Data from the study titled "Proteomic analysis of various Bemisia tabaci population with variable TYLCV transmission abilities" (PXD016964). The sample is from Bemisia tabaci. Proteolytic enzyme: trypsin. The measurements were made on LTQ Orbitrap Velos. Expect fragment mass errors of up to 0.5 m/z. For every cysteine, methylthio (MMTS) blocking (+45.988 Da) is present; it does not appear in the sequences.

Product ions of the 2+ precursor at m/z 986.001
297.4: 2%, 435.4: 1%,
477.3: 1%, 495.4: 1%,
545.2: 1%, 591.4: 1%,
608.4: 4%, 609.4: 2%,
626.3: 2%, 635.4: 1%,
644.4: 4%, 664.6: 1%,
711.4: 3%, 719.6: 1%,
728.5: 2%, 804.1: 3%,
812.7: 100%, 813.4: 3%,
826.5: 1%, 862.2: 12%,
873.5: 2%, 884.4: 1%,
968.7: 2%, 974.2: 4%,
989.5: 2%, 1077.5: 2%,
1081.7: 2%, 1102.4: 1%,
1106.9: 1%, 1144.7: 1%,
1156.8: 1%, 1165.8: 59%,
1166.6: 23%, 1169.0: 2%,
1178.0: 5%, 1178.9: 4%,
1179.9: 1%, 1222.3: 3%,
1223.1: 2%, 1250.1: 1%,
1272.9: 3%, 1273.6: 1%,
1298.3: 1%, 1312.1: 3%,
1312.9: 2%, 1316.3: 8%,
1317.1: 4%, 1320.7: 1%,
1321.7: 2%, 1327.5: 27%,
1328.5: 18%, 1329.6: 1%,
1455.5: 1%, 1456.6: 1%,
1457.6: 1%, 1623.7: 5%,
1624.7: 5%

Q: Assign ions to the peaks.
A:
  711.4 y5
  1327.5 y10
  1623.7 y13
  812.7 y13++
  862.2 y14++
  644.4 b6
  1328.5 y10 13C
  1624.7 y13 13C

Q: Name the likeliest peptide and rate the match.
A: CVVPAQPQIYDYILFR
Estimated confidence: 99%